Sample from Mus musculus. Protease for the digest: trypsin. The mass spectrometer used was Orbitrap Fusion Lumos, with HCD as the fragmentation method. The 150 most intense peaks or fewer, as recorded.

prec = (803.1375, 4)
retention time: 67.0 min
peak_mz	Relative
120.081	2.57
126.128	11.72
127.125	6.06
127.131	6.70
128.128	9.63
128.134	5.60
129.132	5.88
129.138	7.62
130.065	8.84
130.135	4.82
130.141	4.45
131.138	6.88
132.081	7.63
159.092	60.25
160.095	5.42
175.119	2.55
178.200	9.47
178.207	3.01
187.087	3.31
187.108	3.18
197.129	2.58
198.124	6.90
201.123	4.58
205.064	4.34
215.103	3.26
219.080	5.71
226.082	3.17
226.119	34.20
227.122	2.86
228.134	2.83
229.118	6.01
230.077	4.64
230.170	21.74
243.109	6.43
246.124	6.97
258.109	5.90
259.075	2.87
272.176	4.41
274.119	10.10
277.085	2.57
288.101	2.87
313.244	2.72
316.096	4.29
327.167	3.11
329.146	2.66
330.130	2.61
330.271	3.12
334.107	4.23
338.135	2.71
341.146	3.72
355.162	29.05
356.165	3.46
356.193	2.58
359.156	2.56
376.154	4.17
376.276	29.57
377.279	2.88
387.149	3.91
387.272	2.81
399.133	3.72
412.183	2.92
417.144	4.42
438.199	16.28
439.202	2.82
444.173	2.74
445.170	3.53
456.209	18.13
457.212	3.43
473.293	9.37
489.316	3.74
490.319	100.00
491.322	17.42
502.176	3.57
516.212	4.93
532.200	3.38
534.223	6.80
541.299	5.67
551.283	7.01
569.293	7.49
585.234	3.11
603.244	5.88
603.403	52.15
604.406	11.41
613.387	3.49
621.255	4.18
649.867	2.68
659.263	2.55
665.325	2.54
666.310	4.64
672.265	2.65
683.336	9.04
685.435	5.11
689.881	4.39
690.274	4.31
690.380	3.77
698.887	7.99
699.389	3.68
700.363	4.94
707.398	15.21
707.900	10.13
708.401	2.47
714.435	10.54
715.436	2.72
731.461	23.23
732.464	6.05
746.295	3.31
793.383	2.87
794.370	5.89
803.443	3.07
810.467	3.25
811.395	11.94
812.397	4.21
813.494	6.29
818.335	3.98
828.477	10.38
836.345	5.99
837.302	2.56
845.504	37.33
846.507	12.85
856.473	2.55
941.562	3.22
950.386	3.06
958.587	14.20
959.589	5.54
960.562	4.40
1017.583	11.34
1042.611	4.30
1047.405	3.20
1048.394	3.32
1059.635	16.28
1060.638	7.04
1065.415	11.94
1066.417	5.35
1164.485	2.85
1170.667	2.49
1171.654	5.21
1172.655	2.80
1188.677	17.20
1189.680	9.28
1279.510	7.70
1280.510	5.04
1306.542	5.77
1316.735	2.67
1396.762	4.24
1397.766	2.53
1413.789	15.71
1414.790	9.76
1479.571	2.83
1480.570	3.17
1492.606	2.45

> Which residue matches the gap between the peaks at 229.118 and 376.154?
Between the peaks lies a gap of 147.036, matching methionine (M) with oxidation, for which the residue mass is 147.035.

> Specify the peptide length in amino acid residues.
Residues: 26.

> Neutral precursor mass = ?
The m/z less the proton mass (1.00728), all multiplied by 4, is 3208.521 Da.

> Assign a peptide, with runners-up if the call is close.
VEM(ox)GTSSQNDVDMSWIPQETLNQINK(tmt) (confidence 99%)

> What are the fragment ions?
126.13: tag reporter
127.13: tag reporter
127.13: tag reporter
128.13: tag reporter
128.13: tag reporter
129.13: tag reporter
129.14: tag reporter
130.14: tag reporter
130.14: tag reporter
131.14: tag reporter
159.09: immonium W
160.10: immonium W+i
187.11: internal DV-CO
198.12: internal PQ-CO
201.12: a(2)
205.06: internal M(ox)G
215.10: internal DV
219.08: internal MS
226.12: internal PQ
227.12: internal PQ+i
228.13: internal LN
229.12: b(2)
230.08: internal ND
230.17: tag ion
243.11: internal QN
246.12: internal SW-CO
258.11: internal QE
259.08: internal EM(ox)-H2O
274.12: internal SW
277.09: internal EM(ox)
316.10: internal EM(ox)G-H2O
329.15: internal NDV
330.13: internal DVD
334.11: internal EM(ox)G
341.15: internal QET-H2O
355.16: internal PQE
356.17: internal PQE+i
356.19: internal LNQ
359.16: internal QET
376.15: b(3)
376.28: y(1)
377.28: y(1)+i
444.17: internal NDVD
445.17: internal SQND
456.21: internal PQET
457.21: internal PQET+i
473.29: y(2)-NH3
490.32: y(2)
491.32: y(2)+i
516.21: b(5)-H2O
534.22: b(5)
569.29: internal PQETL
603.24: b(6)-H2O
603.40: y(3)
604.41: y(3)+i
621.26: b(6)
649.87: y(9)-H2O^2
683.34: internal PQETLN
690.27: b(7)-H2O
698.89: y(10)-NH3^2
699.39: y(10)-NH3^2+i
707.40: y(10)^2
707.90: y(10)^2+i
708.40: y(10)^2+2i
714.44: y(4)-NH3
715.44: y(4)-NH3+i
731.46: y(4)
732.46: y(4)+i
818.34: b(8)-H2O
828.48: y(5)-NH3
836.35: b(8)
845.50: y(5)
846.51: y(5)+i
941.56: y(6)-NH3
950.39: b(9)
958.59: y(6)
959.59: y(6)+i
1042.61: y(7)-NH3
1047.41: b(10)-H2O
1048.39: b(10)-NH3
1059.64: y(7)
1060.64: y(7)+i
1065.42: b(10)
1066.42: b(10)+i
1164.49: b(11)
1170.67: y(8)-H2O
1171.65: y(8)-NH3
1172.66: y(8)-NH3+i
1188.68: y(8)
1189.68: y(8)+i
1279.51: b(12)
1280.51: b(12)+i
1316.74: y(9)
1396.76: y(10)-NH3
1397.77: y(10)-NH3+i
1413.79: y(10)
1414.79: y(10)+i
1479.57: b(14)-H2O
1480.57: b(14)-H2O+i

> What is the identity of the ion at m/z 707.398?
The peak at m/z 707.398 belongs to y(10)^2, i.e. the last 10 residues (PQETLNQINK), charge 2+.

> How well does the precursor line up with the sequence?
-0.3 ppm, based on a calculated m/z of 803.1378.

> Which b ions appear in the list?
b2, b3, b5, b6, b8, b9, b10, b11 and b12.